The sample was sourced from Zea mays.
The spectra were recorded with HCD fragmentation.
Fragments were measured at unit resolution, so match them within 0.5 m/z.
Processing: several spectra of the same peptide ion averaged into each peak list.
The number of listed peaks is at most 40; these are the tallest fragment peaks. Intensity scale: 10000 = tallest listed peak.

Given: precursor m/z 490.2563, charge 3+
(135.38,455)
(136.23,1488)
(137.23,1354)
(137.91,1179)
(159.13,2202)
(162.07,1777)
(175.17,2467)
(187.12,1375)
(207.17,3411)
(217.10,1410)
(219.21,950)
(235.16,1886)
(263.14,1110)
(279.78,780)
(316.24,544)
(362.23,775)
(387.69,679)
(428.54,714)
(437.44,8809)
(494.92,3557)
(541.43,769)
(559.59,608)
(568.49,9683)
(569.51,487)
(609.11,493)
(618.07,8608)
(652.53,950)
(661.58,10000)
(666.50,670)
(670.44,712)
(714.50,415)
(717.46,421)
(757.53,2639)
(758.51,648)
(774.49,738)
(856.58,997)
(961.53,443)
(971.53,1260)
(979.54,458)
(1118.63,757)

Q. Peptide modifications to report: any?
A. Modifications to report: none.

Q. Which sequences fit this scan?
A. FSVFDVSENLRR
Certainty: confident, 99%
Lower-ranked matches: -

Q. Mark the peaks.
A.
y(1): 175.17
a(2): 207.17
b(2)-H2O: 217.10
b(2): 235.16
y(4)++: 279.78
b(3)-H2O: 316.24
y(6)++: 387.69
y(7)++: 437.44
y(8)++: 494.92
y(4)-NH3: 541.43
y(9)++: 568.49
y(10)++: 618.07
y(11)-H2O++: 652.53
y(11)++: 661.58
y(5)-NH3: 670.44
y(6): 774.49
y(8)-NH3: 971.53
y(9)-NH3: 1118.63

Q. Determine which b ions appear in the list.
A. b2.

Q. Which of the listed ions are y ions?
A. y1, y4, y6, y7, y8, y9, y10 and y11.

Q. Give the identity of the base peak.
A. m/z 661.58 is labelled y(11)++, which refers to the last 11 residues (SVFDVSENLRR), charge 2+.

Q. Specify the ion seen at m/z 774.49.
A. m/z 774.49: y(6), the last 6 residues (SENLRR), charge 1+.